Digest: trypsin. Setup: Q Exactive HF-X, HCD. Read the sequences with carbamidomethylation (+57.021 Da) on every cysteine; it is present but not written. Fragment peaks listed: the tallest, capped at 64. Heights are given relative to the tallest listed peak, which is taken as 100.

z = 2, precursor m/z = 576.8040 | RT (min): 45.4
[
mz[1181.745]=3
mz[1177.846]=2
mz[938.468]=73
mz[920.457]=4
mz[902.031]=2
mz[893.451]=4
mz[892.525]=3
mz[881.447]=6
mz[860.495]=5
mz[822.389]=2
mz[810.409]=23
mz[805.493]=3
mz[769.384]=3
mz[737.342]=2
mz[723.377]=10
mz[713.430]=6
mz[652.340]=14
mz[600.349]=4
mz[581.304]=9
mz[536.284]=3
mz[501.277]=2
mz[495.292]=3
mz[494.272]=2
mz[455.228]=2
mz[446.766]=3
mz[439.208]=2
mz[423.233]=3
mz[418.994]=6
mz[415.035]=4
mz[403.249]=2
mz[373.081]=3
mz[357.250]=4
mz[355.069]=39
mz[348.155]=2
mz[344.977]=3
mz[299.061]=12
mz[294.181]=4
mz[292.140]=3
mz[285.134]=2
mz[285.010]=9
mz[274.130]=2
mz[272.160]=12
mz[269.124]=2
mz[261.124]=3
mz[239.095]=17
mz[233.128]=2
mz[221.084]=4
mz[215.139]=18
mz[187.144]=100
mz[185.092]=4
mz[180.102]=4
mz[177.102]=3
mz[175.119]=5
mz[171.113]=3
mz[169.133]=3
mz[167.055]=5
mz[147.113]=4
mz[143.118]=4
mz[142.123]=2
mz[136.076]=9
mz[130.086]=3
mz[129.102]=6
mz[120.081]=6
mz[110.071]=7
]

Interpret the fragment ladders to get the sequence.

The precursor has m/z 576.8040 and charge 2+, which gives a neutral mass of 1151.593 Da.

y series, C-terminal residue first, counted from water plus a proton (19.018):
y1 175.119: +156.101 = R
y3 423.233: +248.114 = possibly F + T (order not shown)
y4 494.272: +71.039 = A
y5 581.304: +87.032 = S
y6 652.340: +71.036 = A
y7 723.377: +71.037 = A
y8 810.409: +87.032 = S
y9 881.447: +71.038 = A
y10 938.468: +57.021 = G
Spacing between the final y ion and MH+: 214.13 = possibly L/I + T (order not shown)

Start at 1.007 (a proton) and follow the b series from the N-terminus:
b2 215.139: +214.132 = possibly L/I + T (order not shown)
b3 272.160: +57.021 = G

Sequence with mass gaps: [gap 214.132]GASAASA[gap 248.114]R.

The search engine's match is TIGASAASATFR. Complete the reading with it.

TI weighs 214.132, for the gap of 214.132.
TF weighs 248.116, for the gap of 248.114.
Calculated mass 1151.593 Da; observed 1151.593 Da.

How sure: 99%
Assignments: 187.144 -> a2; 938.468 -> y10; 810.409 -> y8; 215.139 -> b2; 652.340 -> y6; 272.160 -> b3; 723.377 -> y7; 581.304 -> y5; 881.447 -> y9; 120.081 -> imm. F; 175.119 -> y1; 920.457 -> y10-H2O; 143.118 -> int(IG-CO); 423.233 -> y3; 171.113 -> int(IG); 494.272 -> y4